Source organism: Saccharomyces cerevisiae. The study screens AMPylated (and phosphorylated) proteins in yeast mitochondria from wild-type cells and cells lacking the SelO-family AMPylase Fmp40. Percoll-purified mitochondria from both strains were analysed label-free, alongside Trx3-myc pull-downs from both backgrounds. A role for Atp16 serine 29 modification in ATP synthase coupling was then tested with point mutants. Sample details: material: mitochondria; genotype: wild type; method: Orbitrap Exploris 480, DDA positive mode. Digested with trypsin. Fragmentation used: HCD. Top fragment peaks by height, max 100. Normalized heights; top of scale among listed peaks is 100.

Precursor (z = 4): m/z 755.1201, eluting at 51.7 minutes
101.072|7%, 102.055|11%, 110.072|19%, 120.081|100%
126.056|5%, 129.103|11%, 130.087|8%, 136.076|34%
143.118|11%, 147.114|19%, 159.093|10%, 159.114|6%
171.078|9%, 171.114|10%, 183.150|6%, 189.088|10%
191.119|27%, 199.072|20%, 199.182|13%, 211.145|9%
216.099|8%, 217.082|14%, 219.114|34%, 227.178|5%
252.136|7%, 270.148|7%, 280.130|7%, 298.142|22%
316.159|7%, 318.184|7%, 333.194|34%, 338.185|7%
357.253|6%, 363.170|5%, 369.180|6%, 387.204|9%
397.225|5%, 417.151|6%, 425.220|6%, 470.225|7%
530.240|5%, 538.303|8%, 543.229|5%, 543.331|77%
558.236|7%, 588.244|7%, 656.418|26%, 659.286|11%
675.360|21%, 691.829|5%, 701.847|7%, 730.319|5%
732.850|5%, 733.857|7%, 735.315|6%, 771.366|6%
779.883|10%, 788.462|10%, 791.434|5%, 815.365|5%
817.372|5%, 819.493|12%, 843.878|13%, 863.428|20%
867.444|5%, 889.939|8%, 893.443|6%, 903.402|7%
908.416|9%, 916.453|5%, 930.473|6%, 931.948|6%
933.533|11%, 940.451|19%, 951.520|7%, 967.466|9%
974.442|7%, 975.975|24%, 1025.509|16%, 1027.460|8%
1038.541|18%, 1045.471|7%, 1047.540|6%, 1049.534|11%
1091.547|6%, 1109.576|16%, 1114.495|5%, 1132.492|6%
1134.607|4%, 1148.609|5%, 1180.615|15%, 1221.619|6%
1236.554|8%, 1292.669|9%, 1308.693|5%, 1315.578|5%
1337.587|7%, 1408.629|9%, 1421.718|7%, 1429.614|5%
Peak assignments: 101.072 -> imm. Q; 102.055 -> imm. E; 110.072 -> imm. H; 120.081 -> imm. F; 136.076 -> imm. Y; 191.119 -> a2+; 219.114 -> b2+; 318.184 -> b3+; 338.185 -> y2+; 425.220 -> y3+; 538.303 -> y4+; 675.360 -> y5+; 788.462 -> y6+; 940.451 -> y18-H2O++; 951.520 -> y7+; 1038.541 -> y8+; 1091.547 -> y9-H2O+; 1109.576 -> y9+; 1180.615 -> y10+; 1308.693 -> y11+
Shortlist:
#1 FAVANYTEHSLGSGSSTQAASYIHLSYR	fairly confident
Molecular formula: C133H197N37O44 | Calculated mass: 3016.4315 Da | Precursor mass error: +6.5 ppm | Cleavages seen: 12 of 27 | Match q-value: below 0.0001 | Taxon: Saccharomyces cerevisiae | Neutral mass: 3016.451 Da